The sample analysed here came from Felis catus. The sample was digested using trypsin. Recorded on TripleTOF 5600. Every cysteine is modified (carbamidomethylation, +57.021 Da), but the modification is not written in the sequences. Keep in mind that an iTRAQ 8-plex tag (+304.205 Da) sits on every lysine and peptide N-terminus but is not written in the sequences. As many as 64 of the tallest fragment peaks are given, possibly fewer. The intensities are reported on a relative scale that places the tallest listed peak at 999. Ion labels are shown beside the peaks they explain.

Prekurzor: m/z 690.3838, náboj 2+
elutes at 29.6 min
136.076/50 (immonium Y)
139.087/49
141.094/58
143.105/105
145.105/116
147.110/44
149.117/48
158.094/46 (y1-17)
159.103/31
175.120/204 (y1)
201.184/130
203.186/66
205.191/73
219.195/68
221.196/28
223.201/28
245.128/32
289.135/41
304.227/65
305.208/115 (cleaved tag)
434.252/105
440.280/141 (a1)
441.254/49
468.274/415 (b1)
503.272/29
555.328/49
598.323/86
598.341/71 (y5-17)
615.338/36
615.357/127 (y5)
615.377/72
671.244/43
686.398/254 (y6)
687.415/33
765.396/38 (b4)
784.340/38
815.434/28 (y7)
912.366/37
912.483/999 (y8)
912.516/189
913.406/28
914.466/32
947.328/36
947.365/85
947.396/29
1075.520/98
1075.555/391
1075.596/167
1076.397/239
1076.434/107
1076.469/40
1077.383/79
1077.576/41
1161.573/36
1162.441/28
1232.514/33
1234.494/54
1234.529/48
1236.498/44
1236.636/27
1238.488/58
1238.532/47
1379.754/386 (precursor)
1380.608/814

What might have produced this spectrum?
YPEAPPFVR
Confidence: high